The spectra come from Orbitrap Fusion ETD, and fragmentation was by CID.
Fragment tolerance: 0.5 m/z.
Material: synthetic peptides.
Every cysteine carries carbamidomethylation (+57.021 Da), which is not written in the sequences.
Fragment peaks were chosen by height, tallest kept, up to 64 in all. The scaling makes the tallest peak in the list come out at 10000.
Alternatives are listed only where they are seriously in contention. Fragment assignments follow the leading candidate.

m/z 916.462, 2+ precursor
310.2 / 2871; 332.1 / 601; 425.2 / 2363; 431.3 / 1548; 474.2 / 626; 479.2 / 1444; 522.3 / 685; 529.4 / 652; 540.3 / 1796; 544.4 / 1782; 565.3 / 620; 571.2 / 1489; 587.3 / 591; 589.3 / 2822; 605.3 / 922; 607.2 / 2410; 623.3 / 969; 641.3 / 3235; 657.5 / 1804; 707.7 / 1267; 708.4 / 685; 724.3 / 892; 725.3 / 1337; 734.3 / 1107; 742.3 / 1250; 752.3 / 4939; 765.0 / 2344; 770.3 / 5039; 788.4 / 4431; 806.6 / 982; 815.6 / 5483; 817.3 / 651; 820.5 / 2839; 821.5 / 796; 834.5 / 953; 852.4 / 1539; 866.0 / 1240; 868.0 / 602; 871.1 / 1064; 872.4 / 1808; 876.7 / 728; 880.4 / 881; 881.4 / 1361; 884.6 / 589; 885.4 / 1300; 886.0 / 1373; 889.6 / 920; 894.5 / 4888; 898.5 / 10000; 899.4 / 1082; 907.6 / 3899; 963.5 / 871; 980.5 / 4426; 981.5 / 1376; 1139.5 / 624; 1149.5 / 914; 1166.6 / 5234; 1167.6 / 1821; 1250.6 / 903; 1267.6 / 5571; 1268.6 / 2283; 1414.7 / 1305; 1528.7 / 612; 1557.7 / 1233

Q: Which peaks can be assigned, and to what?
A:
431.3: y3
544.4: y4
565.3: b5
657.5: y5
765.0: y11^2
815.6: y12^2
820.5: y6
821.5: y6+i
834.5: b7-H2O or b13-H2O^2
852.4: b7
866.0: y13^2
907.6: precursor-H2O^2
963.5: y7-NH3
980.5: y7
981.5: y7+i
1149.5: y8-NH3
1166.6: y8
1167.6: y8+i
1250.6: y9-NH3
1267.6: y9
1268.6: y9+i
1414.7: y10
1528.7: y11
1557.7: b12

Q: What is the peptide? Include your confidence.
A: TTTNFTWCYLLRQK, near certain

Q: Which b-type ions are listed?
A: b5, b7 and b12.

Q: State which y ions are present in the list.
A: y3, y4, y5, y6, y7, y8, y9, y10, y11, y12 and y13.